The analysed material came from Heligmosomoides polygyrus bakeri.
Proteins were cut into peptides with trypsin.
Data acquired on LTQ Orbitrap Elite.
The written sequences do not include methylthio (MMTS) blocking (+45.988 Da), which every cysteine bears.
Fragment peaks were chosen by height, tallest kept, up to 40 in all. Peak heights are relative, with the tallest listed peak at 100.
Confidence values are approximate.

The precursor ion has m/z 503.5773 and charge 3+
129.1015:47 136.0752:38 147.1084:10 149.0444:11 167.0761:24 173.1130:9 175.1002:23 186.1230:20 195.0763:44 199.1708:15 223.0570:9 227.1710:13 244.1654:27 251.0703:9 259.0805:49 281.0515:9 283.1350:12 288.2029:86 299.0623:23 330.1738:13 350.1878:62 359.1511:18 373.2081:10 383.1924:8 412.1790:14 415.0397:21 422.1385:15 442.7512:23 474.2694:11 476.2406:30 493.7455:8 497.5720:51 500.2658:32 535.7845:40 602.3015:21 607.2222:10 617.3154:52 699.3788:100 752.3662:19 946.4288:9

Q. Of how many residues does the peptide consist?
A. Its length is 13 residues.

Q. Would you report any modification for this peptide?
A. Yes; oxidation on M2.

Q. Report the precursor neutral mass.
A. Neutral mass: 1507.710 Da; formula: (m/z − 1.00728) × 3.

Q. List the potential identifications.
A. QM(+15.99)YADGKPQADIR
Posterior probability: 99%
Also possible: none

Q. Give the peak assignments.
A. 136.0752 = imm. Y, 186.1230 = int GK, 288.2029 = y2, 422.1385 = b3-NH3, 442.7512 = y8++, 474.2694 = y4, 497.5720 = precursor-H2O+++, 500.2658 = y9++, 535.7845 = y10++, 607.2222 = b5-H2O, 617.3154 = y11++, 699.3788 = y6

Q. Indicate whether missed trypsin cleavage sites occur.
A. No.